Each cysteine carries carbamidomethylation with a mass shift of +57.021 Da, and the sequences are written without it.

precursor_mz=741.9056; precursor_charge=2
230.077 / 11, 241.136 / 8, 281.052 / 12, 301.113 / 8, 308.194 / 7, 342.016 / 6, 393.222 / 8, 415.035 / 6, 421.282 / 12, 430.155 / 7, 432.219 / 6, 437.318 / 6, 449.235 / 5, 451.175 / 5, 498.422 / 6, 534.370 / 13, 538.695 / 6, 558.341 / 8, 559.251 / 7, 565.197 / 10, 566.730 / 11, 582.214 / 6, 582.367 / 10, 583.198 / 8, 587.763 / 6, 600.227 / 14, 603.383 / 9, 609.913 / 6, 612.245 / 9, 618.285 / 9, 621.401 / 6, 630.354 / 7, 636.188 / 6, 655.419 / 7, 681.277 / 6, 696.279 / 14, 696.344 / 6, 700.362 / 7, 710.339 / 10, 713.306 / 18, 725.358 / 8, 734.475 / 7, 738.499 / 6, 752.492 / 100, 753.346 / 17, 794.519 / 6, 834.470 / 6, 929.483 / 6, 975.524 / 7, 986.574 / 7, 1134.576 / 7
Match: DNAETSIPPLLLSL (confidence 85%)
Chemical formula: C66H111N15O23
Calculated mass: 1481.7977 Da
Precursor error: -0.7 ppm
Explained intensity: 38%
Bonds covered: 4 of 13
Neutral mass: 1481.797 Da
Residues the ladder does not order: D1-N2, T5-I7, P8-L14
Peak annotations:
  752.492 y7
  230.077 b2 +DN
  301.113 b3 +A
  430.155 b4 +E
  734.475 y7-H2O
  600.227 b6-H2O
  713.306 b7-H2O
  1134.576 b11-NH3
  308.194 int IPP
  421.282 int IPPL
  621.401 int PPLLLS

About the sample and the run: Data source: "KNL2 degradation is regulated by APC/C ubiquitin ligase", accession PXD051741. This sample is of Arabidopsis thaliana origin. The enzyme used for digestion was trypsin. The data come from maXis.